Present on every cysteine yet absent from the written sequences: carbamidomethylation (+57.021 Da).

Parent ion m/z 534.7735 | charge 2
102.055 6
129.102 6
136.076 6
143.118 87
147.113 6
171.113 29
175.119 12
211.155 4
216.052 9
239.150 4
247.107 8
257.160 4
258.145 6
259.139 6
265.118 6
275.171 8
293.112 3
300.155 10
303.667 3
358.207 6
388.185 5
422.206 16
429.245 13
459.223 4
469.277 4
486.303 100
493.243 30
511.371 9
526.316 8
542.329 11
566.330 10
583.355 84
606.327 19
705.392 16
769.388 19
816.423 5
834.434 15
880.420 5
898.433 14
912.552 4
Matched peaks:
ion	m/z
imm. E	102.055
y1-H2O	129.102
imm. Y	136.076
a2	143.118
y1	147.113
b2	171.113
y2-H2O	257.160
y2-NH3	258.145
internal EY-CO	265.118
y2	275.171
internal EY	293.112
b3	300.155
y5^2	303.667
y3-CH4SO	358.207
y3	422.206
y4-CH4SO	429.245
y4	493.243
y5-CH4SO	542.329
y5	606.327
y6-CH4SO	705.392
y6	769.388
y7-CH4SO	834.434
y7-H2O	880.420
y7	898.433
Top hit: GIEYLAM(+15.99)QK
Confidence: 0.99
Modifications: oxidation on M7 | Formula: C47H77N11O15S | Precursor error: +0.3 ppm

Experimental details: This sample is of Nautilia sp. PV-1 origin. Experimental condition: strain: PV-1; material: cells; genome: NZ_CP026530. Protein cleavage by trypsin. For these measurements the instrument was Q Exactive HF.